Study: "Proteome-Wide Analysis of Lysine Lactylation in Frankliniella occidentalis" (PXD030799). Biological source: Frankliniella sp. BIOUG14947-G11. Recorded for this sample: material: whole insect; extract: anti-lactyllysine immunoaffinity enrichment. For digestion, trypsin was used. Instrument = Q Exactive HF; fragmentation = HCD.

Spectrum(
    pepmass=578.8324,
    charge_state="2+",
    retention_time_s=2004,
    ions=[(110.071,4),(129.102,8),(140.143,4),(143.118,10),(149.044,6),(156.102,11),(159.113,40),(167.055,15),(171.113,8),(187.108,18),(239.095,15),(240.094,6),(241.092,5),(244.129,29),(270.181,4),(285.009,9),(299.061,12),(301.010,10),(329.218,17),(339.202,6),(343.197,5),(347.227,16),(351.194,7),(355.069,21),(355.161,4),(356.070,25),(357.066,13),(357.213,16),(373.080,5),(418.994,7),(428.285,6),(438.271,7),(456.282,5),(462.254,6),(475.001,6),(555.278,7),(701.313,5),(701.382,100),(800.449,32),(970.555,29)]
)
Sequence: SVGIVPAADK(lac)K (0.90)
Modifications: lactylation on K10
Formula: C51H89N13O17
Calculated monoisotopic mass: 1155.6499 Da
Mass error: +0.3 ppm
Share of listed intensity explained: 67%
Bonds covered: 6 of 10
Observed mass: 1155.650 Da
Residues the ladder does not order: S1-V2, P6-A8, K10-K11
Peak assignments:
129.102	y1-H2O
143.118	int(GI-CO)
159.113	a2
171.113	int(GI)
187.108	b2
244.129	b3
270.181	int(VGI)
329.218	y2-H2O
339.202	b4-H2O
347.227	y2
351.194	y6^2
355.161	int(PAAD)
357.213	b4
428.285	a5
438.271	b5-H2O
456.282	b5
462.254	y3
555.278	int(PAADK(lac))
701.382	y6
800.449	y7
970.555	y9